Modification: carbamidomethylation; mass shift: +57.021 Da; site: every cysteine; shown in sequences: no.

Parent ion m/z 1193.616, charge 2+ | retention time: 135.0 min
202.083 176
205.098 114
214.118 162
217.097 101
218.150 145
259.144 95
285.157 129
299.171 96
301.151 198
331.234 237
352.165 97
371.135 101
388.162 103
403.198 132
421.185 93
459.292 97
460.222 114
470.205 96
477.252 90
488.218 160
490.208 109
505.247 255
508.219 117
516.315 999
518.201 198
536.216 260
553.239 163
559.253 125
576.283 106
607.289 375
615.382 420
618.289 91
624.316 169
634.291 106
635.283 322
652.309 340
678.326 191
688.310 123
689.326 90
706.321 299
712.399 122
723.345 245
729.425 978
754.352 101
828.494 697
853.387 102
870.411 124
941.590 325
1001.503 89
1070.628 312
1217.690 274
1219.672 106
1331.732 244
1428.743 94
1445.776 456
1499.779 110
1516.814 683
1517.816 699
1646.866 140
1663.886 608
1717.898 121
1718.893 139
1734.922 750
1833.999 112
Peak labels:
internal-SN: 202.08
b2: 205.10
internal-NV: 214.12
y2: 218.15
internal-NVA: 285.16
internal-GQL: 299.17
internal-SNV: 301.15
y3: 331.23
b3: 352.17
b4-H2O: 421.19
y4: 459.29
y5: 516.32
b5-NH3: 536.22
b5: 553.24
y6: 615.38
a6: 624.32
b6-NH3: 635.28
b6: 652.31
b7-NH3: 706.32
y7-NH3: 712.40
b7: 723.35
y7: 729.43
y8: 828.49
b8-NH3: 853.39
b8: 870.41
y10: 1070.63
y11: 1217.69
y12: 1331.73
y13-NH3: 1428.74
y13: 1445.78
y14-NH3: 1499.78
y14: 1516.81
y14 M+1: 1517.82
y15-NH3: 1646.87
y15: 1663.89
y16-NH3: 1717.90
y16-NH3 M+1: 1718.89
y16: 1734.92
y17: 1834.00
Suggested sequence: FGFSNVAFANNFEIVNVGQLAK
Probability: 0.99
PTMs: none
Intensity explained: 77%
Bond coverage: 17 of 21
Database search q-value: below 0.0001
Protein match: Large ribosomal subunit protein uL15 (rplO, Q6MJ31)
Location: 65-86
Observed mass: 2385.217 Da

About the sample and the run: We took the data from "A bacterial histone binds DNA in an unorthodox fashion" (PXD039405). Protease: trypsin. Frag. method: HCD.